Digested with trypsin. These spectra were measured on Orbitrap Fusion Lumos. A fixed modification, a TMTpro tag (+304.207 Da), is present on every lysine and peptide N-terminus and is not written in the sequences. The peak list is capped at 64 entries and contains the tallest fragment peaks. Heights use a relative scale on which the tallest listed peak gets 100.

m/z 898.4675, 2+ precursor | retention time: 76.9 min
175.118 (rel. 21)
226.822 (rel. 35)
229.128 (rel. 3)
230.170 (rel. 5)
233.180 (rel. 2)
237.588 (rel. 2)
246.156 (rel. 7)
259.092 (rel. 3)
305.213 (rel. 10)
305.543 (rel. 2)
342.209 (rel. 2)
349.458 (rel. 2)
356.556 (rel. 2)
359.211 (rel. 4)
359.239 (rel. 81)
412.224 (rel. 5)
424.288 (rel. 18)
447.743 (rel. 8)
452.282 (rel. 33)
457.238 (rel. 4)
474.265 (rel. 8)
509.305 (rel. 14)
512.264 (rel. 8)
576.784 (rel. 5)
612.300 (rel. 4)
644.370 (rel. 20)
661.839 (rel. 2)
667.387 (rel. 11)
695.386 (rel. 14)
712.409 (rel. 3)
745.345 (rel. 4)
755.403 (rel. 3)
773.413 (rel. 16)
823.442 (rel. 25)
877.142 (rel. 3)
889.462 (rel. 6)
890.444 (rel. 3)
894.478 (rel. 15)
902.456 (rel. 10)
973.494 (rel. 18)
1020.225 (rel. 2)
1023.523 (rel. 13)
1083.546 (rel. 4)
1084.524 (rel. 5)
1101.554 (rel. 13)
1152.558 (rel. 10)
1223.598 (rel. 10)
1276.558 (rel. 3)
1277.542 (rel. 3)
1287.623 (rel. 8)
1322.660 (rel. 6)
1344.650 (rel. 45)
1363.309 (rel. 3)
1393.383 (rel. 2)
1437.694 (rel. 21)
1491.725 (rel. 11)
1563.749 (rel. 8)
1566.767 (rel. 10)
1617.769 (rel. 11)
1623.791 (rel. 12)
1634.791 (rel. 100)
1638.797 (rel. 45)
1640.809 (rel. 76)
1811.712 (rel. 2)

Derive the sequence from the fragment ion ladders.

The uncharged mass of the precursor at m/z 898.4675 (2+) is 1794.920 Da.

y series, C-terminal end first, starting from the mass of water plus a proton (19.018):
y1 175.118: +156.100 = R
y2 246.156: +71.038 = A
y3 359.239: +113.083 = L/I
y4 474.265: +115.026 = D
y6 644.370: +170.105 = possibly A + V, or G + L/I (order not shown)
y7 773.413: +129.043 = E
y8 902.456: +129.043 = E
y9 973.494: +71.038 = A
y10 1101.554: +128.060 = Q
y11 1287.623: +186.069 = W
y12 1344.650: +57.027 = G
Last y -> MH+ (whole peptide): 451.28 = F with the terminal +304.21

From a start of one proton (1.007), the b ions read from the N-terminal end:
b1 452.282: +451.275 = F with the terminal +304.21
b2 509.305: +57.023 = G
b3 695.386: +186.081 = W
b4 823.442: +128.056 = Q
b5 894.478: +71.036 = A
b6 1023.523: +129.045 = E
b7 1152.558: +129.035 = E
b8 1223.598: +71.040 = A
b9 1322.660: +99.062 = V
b10 1437.694: +115.034 = D
From the last b ion up to MH+ less water: 340.22 = a gap of unknown composition

Matched to FGWQAEEAVDIAR, 1794.923 Da calc. The mass differences alone cannot distinguish L from I.

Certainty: almost certain
Matched peaks: y1 (175.118) | y2 (246.156) | y3 (359.239) | y4 (474.265) | y6 (644.370) | y7 (773.413) | y8 (902.456) | y9 (973.494) | y10 (1101.554) | y11 (1287.623) | y12 (1344.650) | b1 (452.282) | b2 (509.305) | b3 (695.386) | b4 (823.442) | b5 (894.478) | b6 (1023.523) | b7 (1152.558) | b8 (1223.598) | b9 (1322.660) | b10 (1437.694) | y2-NH3 (229.128) | y3-NH3 (342.209) | y4-NH3 (457.238) | y7-H2O (755.403) | y10-H2O (1083.546) | y10-NH3 (1084.524) | a1 (424.288) | a3 (667.387) | prec-H2O++ (889.462) | int EE (259.092) | intact tag (305.213)